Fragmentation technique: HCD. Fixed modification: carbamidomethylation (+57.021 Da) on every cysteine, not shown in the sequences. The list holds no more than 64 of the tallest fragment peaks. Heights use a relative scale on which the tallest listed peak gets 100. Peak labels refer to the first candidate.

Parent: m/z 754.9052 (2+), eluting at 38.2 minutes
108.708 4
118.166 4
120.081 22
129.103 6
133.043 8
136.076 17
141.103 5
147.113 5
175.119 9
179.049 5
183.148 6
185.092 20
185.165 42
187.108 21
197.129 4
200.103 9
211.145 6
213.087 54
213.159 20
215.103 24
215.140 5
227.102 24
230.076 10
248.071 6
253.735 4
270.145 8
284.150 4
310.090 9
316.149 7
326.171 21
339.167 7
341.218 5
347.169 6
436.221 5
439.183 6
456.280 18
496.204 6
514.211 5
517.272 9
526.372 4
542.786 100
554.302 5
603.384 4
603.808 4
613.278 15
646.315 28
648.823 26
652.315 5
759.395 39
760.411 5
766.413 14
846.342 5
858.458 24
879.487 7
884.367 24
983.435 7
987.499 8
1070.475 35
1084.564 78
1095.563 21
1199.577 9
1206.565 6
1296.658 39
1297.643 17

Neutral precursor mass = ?
In daltons, 1507.796, from (m/z − 1.00728) × 2.

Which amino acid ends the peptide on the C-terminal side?
R, arginine.

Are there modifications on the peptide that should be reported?
No.

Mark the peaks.
mz,ion
175.119,y1
347.169,y3
517.272,y5
646.315,y6
759.395,y7
858.458,y8
987.499,y9
1084.564,y10
542.786,y10²⁺
1199.577,y11
1296.658,y12
648.823,y12²⁺
213.159,b2
185.165,a2
183.148,int. LP-CO
185.092,int. PD-CO
211.145,int. LP
213.087,int. PD
227.102,int. PE
326.171,int. LPD
439.183,int. PDPE

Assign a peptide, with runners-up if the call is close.
VLPDPEVLEAVGDR
P(correct): 90%
Alternatives: n/a

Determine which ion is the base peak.
It is y10²⁺ at m/z 542.786: the last 10 residues (PEVLEAVGDR), charge 2+.

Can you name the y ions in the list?
y1, y3, y5, y6, y7, y8, y9, y10, y11 and y12.